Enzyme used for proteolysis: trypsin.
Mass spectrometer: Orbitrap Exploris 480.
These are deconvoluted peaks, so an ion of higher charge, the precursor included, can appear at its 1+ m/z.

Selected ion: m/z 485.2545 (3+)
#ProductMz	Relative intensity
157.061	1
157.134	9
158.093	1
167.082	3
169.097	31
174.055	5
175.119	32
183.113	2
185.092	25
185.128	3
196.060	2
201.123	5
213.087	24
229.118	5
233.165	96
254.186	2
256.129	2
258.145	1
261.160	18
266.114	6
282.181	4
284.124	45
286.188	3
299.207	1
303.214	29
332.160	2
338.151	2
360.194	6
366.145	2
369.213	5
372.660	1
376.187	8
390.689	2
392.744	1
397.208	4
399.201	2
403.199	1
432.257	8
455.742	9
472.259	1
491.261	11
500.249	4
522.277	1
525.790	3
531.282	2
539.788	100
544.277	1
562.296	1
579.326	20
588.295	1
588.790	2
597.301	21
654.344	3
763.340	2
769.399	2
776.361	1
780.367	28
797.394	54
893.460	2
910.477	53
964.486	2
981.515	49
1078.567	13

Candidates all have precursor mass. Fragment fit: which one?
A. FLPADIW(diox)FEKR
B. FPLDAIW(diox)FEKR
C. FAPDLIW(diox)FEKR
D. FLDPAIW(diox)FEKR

The answer is FLDPAIW(diox)FEKR, option D.

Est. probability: 0.90
Fragment matches: 157.134 internal AI-CO, 158.093 y1-NH3, 169.097 internal PA, 175.119 y1, 185.092 internal DP-CO, 185.128 internal AI, 201.123 internal LD-CO, 213.087 internal DP, 229.118 internal LD, 233.165 a2, 258.145 internal EK, 261.160 b2, 282.181 internal PAI, 284.124 internal DPA, 286.188 y2-NH3, 303.214 y2, 332.160 internal IW(diox), 338.151 internal W(diox)F-CO, 360.194 y8^3, 366.145 internal W(diox)F, 376.187 b3, 390.689 y5-NH3^2, 397.208 internal LDPA, 399.201 y5^2, 403.199 internal AIW(diox), 432.257 y3, 455.742 y6^2, 491.261 y7^2, 500.249 internal PAIW(diox), 539.788 y8^2, 544.277 b5, 562.296 y4-NH3, 579.326 y4, 588.295 y9-H2O^2, 588.790 y9-NH3^2, 597.301 y9^2, 776.361 internal PAIW(diox)FE, 780.367 y5-NH3, 797.394 y5, 910.477 y6, 964.486 y7-NH3, 981.515 y7, 1078.567 y8